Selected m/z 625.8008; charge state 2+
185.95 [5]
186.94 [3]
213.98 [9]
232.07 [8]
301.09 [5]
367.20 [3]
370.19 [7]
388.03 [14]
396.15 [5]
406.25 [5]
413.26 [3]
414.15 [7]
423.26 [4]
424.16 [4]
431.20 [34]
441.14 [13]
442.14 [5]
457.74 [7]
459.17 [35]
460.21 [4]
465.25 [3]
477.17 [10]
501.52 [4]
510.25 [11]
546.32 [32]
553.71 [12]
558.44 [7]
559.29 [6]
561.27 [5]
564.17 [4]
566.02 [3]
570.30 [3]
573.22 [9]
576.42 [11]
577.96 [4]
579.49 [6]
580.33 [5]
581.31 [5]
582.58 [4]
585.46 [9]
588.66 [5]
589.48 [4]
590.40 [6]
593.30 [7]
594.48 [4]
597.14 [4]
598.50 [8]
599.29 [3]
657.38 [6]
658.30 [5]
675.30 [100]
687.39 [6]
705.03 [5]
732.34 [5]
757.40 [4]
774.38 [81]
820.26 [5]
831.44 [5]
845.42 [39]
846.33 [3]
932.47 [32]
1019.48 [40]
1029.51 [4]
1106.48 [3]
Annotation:
431.20,y3 +QKR
546.32,y4 +D
675.30,y5 +E
774.38,y6 +V
845.42,y7 +A
423.26,y7++
932.47,y8 +S
1019.48,y9 +S
510.25,y9++
1106.48,y10 +S
553.71,y10++
232.07,b2 +(+57.02)-SS
406.25,b4 +SS
477.17,b5 +A
576.42,b6 +V
820.26,b8 +ED
413.26,y3-H2O
657.38,y5-H2O
757.40,y6-NH3
213.98,b2-H2O
301.09,b3-H2O
459.17,b5-H2O
388.03,b4-H2O or y6++
460.21,b5-H2O isotope
846.33,y7 isotope
Match: (+57.02)-SSSSAVEDQKR (prob. 0.85); or other (prob. 0.15)
Modifications: carbamidomethylation on the N-terminus
Molecular formula: C48H83N17O22
Theoretical neutral mass: 1249.5899 Da
Share of listed intensity explained: 71%
Protein's organism: Mus musculus
Precursor neutral mass: 1249.587 Da
Order taken from the database: Q9-R11

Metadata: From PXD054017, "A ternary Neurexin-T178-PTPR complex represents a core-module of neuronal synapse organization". Organisms in this study: Mus musculus and Rattus norvegicus. Sample conditions: material: brain membrane fraction; treatment: affinity purification with anti-NRX1A; method: Orbitrap Elite, CID top10. Digest: trypsin. Fragment masses are of low resolution, good to about 0.5 m/z.